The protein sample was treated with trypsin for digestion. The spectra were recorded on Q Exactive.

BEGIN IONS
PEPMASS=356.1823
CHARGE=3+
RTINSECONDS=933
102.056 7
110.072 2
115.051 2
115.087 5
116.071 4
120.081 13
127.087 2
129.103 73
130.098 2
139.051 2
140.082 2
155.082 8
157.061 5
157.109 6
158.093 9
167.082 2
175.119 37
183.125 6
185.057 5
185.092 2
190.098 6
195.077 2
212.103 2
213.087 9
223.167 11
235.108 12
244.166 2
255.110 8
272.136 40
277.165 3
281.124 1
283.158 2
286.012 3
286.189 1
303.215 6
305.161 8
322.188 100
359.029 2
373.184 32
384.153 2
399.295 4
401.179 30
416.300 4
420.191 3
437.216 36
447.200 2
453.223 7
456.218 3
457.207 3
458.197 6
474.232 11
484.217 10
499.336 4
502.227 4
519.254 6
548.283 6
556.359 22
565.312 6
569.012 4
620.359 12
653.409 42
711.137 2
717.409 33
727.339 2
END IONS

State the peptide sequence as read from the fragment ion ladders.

Precursor m/z 356.1823 at 3+ works out to 1065.525 Da neutral mass.

y fragments, read from the C-terminus, starting with one water and one proton (19.018):
y1 175.119: +156.101 = R
y2 322.188: +147.069 = F
y3 437.216: +115.028 = D
y4 565.312: +128.096 = K
Delta mass, final y ion to intact peptide (MH+): 501.22 = an unassigned stretch

The b-ion series, read from the N-terminus, with a start of 1.007 (one proton):
b2 272.136: +271.129 = tentatively D + R, order unknown
b3 401.179: +129.043 = E
b4 502.227: +101.048 = T

From these steps alone: [gap 271.129]ETKDFR.

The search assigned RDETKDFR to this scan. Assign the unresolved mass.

271.129 Da is RD, whose residues add up to 271.128.
Total: 1065.520 Da calculated, 1065.525 Da from the precursor.

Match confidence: high, 99%
Matched peaks:
102.06 imm(E)
120.08 imm(F)
157.11 y1-H2O
158.09 y1-NH3
175.12 y1
255.11 b2-NH3
272.14 b2
283.16 y4++
305.16 y2-NH3
322.19 y2
384.15 b3-NH3
401.18 b3
420.19 y3-NH3
437.22 y3
474.23 a4
484.22 b4-H2O
502.23 b4
548.28 y4-NH3
565.31 y4
727.34 b6-H2O